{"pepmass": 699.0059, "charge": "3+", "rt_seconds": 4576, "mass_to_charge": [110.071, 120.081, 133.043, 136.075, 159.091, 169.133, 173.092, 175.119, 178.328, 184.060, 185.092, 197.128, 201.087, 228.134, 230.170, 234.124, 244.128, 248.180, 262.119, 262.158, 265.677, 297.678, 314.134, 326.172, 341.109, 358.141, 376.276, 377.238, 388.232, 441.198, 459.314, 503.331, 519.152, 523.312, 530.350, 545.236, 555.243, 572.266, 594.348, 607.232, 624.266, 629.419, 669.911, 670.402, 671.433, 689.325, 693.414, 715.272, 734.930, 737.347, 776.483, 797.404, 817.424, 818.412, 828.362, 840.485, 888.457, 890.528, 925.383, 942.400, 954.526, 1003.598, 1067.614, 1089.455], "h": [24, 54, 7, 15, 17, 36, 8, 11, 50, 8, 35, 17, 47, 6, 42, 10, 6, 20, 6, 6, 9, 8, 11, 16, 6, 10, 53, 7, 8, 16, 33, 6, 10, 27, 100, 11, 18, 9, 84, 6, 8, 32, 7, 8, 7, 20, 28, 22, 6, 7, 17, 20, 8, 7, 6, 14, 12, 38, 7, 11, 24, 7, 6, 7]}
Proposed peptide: [+42.0106]-AAEPVEDNC[+57.0215]INFVAM[+15.9949]K[+229.1629]
Chance of being right: 0.99
Mods: acetylation on the N-terminus, carbamidomethylation on C9, oxidation on M15 and a TMT 6/10/11-plex tag on K16
Chemical formula: C87[13C]4H144N21[15N]O30S2
Stretches of unproven order: A1-A2, P4-C9
Peak assignments: 530.350 y(3)-CH4SO; 594.348 y(3); 120.081 imm(F); 376.276 y(1); 230.170 cleaved tag; 890.528 y(6)-CH4SO; 185.092 b(2); 459.314 y(2)-CH4SO; 629.419 y(4)-CH4SO; 693.414 y(4); 523.312 y(2); 954.526 y(6); 715.272 int. PVEDNC[+57.0215]; 555.243 int. PVEDN; 776.483 y(5)-CH4SO; 441.198 int. PVED; 326.172 int. EPV; 840.485 y(5); 314.134 b(3); 519.152 int. EDNC[+57.0215]; 265.677 y(3)-CH4SO++; 297.678 y(3)++; 133.043 imm(C(cam)); 262.158 y(2)++; 1067.614 y(7)

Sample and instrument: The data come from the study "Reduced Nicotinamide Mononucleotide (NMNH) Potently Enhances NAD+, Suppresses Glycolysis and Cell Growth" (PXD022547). The sample under study is from Homo sapiens. Sample conditions: material: cultured cells. The proteins were cleaved with trypsin. Instrument and fragmentation method: Orbitrap Fusion Lumos, HCD.